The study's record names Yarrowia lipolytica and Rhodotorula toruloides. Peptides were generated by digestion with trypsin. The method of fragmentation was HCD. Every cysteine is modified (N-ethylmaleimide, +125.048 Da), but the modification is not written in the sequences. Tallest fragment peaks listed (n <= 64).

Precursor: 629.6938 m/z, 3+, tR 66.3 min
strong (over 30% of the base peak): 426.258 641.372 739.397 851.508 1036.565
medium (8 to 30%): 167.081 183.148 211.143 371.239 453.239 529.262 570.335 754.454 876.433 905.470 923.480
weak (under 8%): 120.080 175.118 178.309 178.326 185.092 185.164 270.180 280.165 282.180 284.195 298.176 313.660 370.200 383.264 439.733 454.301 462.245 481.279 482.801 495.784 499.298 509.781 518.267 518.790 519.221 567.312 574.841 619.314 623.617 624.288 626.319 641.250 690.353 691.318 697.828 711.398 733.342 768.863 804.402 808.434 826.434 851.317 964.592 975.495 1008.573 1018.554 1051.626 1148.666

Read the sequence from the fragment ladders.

Precursor (3+) at m/z 629.6938: neutral mass 1886.060 Da.

Starting from water plus a proton (19.018), the y series reads from the C-terminus:
y1 175.118: +156.100 = R
y3 371.239: +196.121 = perhaps P + V (order unknown)
y4 499.298: +128.059 = Q
y5 570.335: +71.037 = A
y6 641.372: +71.037 = A
y7 754.454: +113.082 = L/I
y8 851.508: +97.054 = P
y9 964.592: +113.084 = L/I
y10 1051.626: +87.034 = S
y11 1148.666: +97.040 = P
Gap between the last y ion and the whole peptide (MH+): 738.40 = unidentified residues

The b ions, taken from the N-terminus, build up from a proton (1.007):
b(n) 529.262: +528.255 = unidentified residues
b(n) 626.319: +97.057 = P
b(n) 739.397: +113.078 = L/I
b(n) 923.480: +184.083 = perhaps P + S (order unknown)
b(n) 1036.565: +113.085 = L/I

What the steps support is [528.255]PLPSLPLAAQ[196.121]R; they leave the rest open. Each L may be isoleucine.

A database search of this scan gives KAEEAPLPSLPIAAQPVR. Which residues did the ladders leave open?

Gap 528.255 -> KAEEA (528.254)
Gap 196.121 -> PV (196.121)
Calculated mass 1886.063 Da; observed 1886.060 Da.

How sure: high
Peak annotations: y8 = 851.508, y8^2 = 426.258, b10 = 1036.565, b7 = 739.397, y6 = 641.372, b9-H2O = 905.470, b9 = 923.480, y5 = 570.335, internal PL-CO = 183.148, y7 = 754.454, y3 = 371.239, b9-H2O^2 = 453.239, b5 = 529.262, internal PL = 211.143, internal PS-H2O = 167.081, b10-H2O = 1018.554, b10-H2O^2 = 509.781, y4 = 499.298, y11^2 = 574.841, b11^2 = 567.312, b9^2 = 462.245, internal APL = 282.180, internal LPS-H2O = 280.165, b6^2 = 313.660, a10 = 1008.573, y11 = 1148.666, y1 = 175.118, internal PS = 185.092, y10 = 1051.626, y9^2 = 482.801, internal LPS = 298.176, b6 = 626.319, y9 = 964.592, b7^2 = 370.200, b10^2 = 518.790, internal PIAAQ = 481.279, a7 = 711.398